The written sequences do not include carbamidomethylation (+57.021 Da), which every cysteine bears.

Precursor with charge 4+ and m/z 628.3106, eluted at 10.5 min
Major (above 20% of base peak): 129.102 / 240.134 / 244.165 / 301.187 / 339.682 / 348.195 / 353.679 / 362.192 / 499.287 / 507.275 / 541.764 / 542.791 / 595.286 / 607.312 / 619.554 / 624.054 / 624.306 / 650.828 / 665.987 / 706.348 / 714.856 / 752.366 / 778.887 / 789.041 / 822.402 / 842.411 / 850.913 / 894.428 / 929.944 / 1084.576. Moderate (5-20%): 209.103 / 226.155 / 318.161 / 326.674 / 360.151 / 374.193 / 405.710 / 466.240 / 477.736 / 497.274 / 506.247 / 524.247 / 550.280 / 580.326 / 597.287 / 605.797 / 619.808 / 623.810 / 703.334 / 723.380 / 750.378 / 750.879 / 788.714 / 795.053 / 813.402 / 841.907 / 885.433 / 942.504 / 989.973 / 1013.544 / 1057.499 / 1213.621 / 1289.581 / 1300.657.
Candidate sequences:
1. KEKEHASGSGAQSEAAGRTEPTGPK	99%
Modifications: none | Formula: C102H168N34O40 | Backbone bonds with an ion: 17 of 24 | From protein: Nuclear mitotic apparatus protein 1 (NUMA1, Q14980) | Location: 1097-1121 | Precursor neutral mass: 2509.213 Da | Order not shown by the fragments: K1-E4, G17-E20, P21-T22
Ions assigned: 244.165: y(2) | 301.187: y(3) | 499.287: y(5) | 942.504: y(9) | 1013.544: y(10) | 507.275: y(10)++ | 1084.576: y(11) | 542.791: y(11)++ | 1213.621: y(12) | 607.312: y(12)++ | 1300.657: y(13) | 650.828: y(13)++ | 714.856: y(14)++ | 750.378: y(15)++ | 778.887: y(16)++ | 822.402: y(17)++ | 850.913: y(18)++ | 894.428: y(19)++ | 929.944: y(20)++ | 665.987: y(21)+++ | 326.674: b(5)++ | 723.380: b(6) | 362.192: b(6)++ | 405.710: b(7)++ | 477.736: b(9)++ | 506.247: b(10)++ | 541.764: b(11)++ | 605.797: b(12)++ | 788.714: b(24)+++ | 129.102: y(1)-H2O | 226.155: y(2)-H2O | 813.402: y(17)-H2O++ | 841.907: y(18)-H2O++ | 885.433: y(19)-H2O++ | 989.973: y(21)-NH3++ | 240.134: b(2)-H2O | 497.274: b(4)-H2O | 318.161: b(5)-NH3++ | 706.348: b(6)-NH3 | 353.679: b(6)-NH3++ | 597.287: b(12)-NH3++ | 623.810: parent-H2O++++ | 624.054: parent-NH3++++ | 209.103: int(HA) | 466.240: int(KEHA) | 524.247: int(EKEH) | 624.306: parent-NH3++++ M+1 | 750.879: y(15)++ M+1 | 789.041: b(24)+++ M+1 | 842.411: y(18)-H2O++ M+1

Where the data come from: The sample originates from Homo sapiens. Conditions of this sample: clinical group: histologically normal; time: fetal; material: ovary; extract: basic reversed-phase peptide fractionation; method: basic reversed-phase fractionation, LTQ Orbitrap Elite; fraction: 03. Proteins were subjected to digestion with trypsin. The fragments were produced by HCD.